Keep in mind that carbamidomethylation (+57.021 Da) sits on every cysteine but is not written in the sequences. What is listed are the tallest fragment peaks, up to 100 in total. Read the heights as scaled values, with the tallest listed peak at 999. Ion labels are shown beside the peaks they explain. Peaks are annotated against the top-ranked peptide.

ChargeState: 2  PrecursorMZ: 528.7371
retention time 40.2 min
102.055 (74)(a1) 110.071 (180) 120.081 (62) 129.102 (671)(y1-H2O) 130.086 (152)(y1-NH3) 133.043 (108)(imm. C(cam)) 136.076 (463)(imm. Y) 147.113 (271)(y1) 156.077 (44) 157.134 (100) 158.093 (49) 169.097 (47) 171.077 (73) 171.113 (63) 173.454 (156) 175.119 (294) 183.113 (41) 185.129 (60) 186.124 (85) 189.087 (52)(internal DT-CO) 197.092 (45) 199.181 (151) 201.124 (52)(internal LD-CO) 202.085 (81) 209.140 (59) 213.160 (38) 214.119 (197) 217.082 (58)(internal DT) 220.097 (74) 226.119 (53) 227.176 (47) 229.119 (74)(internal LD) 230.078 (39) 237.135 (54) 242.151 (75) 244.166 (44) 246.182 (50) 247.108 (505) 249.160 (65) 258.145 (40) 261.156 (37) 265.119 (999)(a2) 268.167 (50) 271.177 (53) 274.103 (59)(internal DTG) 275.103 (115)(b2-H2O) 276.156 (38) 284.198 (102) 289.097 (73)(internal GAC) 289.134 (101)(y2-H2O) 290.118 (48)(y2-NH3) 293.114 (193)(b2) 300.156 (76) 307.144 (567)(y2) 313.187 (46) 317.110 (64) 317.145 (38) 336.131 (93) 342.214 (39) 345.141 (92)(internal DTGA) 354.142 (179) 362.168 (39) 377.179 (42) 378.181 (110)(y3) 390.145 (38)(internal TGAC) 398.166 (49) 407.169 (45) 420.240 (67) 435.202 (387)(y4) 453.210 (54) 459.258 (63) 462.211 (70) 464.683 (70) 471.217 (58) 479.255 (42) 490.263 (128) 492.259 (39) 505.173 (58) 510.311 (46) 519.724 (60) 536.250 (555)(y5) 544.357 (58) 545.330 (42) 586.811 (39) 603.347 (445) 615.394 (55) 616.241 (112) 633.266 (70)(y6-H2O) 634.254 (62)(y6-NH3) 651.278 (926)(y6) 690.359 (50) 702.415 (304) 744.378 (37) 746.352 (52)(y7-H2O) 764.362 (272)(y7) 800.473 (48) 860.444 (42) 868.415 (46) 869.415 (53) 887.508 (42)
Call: EYLDTGACK
ID confidence: near certain
Mods: only the fixed ones
Theoretical neutral mass: 1055.4594 Da
Share of listed intensity explained: 53%
Bond coverage: 7 of 8
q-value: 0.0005
Source protein: 4-phosphoerythronate dehydrogenase (pdxB, D5RE86)
Order not shown by the fragments: E1-Y2

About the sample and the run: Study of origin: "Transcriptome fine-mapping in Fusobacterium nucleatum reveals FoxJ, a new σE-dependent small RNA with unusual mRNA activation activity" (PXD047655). Sample organism: Fusobacterium nucleatum subsp. nucleatum ATCC 23726. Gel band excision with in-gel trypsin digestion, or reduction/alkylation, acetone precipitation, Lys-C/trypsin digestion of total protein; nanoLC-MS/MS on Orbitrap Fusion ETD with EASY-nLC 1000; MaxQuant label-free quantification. Experimental condition: strain: ATCC 23726; material: cells; genome: NZ_CP028109.1. Proteins were digested with trypsin. How were the spectra acquired? On Orbitrap Fusion, using HCD.